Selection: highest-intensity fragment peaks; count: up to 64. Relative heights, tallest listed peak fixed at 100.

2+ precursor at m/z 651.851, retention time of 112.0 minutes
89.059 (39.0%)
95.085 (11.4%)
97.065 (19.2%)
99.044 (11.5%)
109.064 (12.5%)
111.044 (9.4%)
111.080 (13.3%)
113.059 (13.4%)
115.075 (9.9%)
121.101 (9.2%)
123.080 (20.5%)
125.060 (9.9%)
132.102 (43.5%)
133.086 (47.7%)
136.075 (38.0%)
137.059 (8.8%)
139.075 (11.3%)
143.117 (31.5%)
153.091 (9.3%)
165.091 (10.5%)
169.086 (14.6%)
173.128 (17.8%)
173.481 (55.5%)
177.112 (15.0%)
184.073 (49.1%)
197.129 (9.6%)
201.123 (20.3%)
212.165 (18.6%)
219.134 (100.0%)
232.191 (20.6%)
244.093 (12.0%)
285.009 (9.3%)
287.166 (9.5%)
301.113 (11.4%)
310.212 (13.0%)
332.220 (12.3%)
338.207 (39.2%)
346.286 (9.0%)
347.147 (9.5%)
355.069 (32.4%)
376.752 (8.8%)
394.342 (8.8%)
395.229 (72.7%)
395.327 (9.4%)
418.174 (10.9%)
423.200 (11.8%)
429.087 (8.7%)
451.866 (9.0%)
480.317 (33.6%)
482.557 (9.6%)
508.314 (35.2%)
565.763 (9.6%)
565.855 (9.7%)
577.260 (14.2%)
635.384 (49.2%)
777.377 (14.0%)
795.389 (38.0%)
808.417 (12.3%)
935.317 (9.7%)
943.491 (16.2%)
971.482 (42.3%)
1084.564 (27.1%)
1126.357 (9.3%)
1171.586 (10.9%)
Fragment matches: 132.10 is y1, 219.13 is y2, 332.22 is y3, 795.39 is y7, 338.21 is b3, 395.23 is b4, 508.31 is b5, 808.42 is b8, 971.48 is b9, 1084.56 is b10, 1171.59 is b11, 201.12 is y2-H2O, 777.38 is y7-H2O, 197.13 is a2, 310.21 is a3, 480.32 is a5, 943.49 is a9, 301.11 is internal QDG, 136.08 is imm(Y)
Call: (-17.03)-QLIGIQDGYLSL
Probability: 99%
Could also be: none in contention
PTMs: cyclisation to pyroglutamate on the N-terminus
Monoisotopic mass: 1301.6867 Da
Intensity explained: 44%
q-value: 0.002
Observed mass: 1301.687 Da
Order not shown by the fragments: Q1-I3, Q6-G8

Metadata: Organism: Homo sapiens. Experimental condition: run type: fraction series; strain: SK-N-MC expressing HLA-A*02:01; material: cells; health: Ewing sarcoma; treatment: interferon gamma; dose: 100 IU/mL; time: 24 h; extract: HLA class I peptides (bb7.2 immunoprecipitation); fraction: 5. Proteolytic digestion was not part of the sample preparation. Instrument: Orbitrap Fusion (fragmentation by HCD).